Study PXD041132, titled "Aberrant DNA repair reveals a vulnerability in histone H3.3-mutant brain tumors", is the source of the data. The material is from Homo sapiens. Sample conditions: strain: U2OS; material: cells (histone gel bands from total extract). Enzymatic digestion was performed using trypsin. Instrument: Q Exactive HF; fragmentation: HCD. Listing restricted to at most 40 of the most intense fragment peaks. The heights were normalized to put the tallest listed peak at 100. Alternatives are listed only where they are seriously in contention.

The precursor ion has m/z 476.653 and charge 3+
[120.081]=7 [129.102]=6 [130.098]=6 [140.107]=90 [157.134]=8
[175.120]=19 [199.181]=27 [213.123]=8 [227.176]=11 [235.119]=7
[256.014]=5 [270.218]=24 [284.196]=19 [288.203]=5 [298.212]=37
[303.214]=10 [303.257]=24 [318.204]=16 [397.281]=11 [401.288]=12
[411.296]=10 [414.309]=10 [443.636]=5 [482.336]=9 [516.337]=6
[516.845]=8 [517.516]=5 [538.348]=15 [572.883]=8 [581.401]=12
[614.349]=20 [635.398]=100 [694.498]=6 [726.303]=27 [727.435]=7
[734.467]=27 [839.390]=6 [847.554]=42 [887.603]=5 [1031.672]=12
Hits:
#1 VK[Propionyl]LK[Propionyl]IVPHLLR (very likely, 90%)
Mods: propionylation on K2 and propionylation on K4 | Elemental formula: C69H122N18O14 | Share of listed intensity explained: 62% | Bonds covered: 9 of 10 | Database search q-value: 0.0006 | Organism: Homo sapiens
Assigned peaks: 175.120 -> y1, 199.181 -> internal-LL-CO, 227.176 -> internal-LL, 235.119 -> internal-PH, 270.218 -> internal-K[Propionyl]L-CO, 284.196 -> b2, 288.203 -> y2, 298.212 -> internal-K[Propionyl]L, 318.204 -> y5²⁺, 397.281 -> b3, 401.288 -> y3, 411.296 -> internal-LK[Propionyl]I, 482.336 -> internal-K[Propionyl]LK[Propionyl], 516.337 -> y8²⁺, 538.348 -> y4, 572.883 -> y9²⁺, 581.401 -> b4, 635.398 -> y5, 734.467 -> y6, 847.554 -> y7, 1031.672 -> y8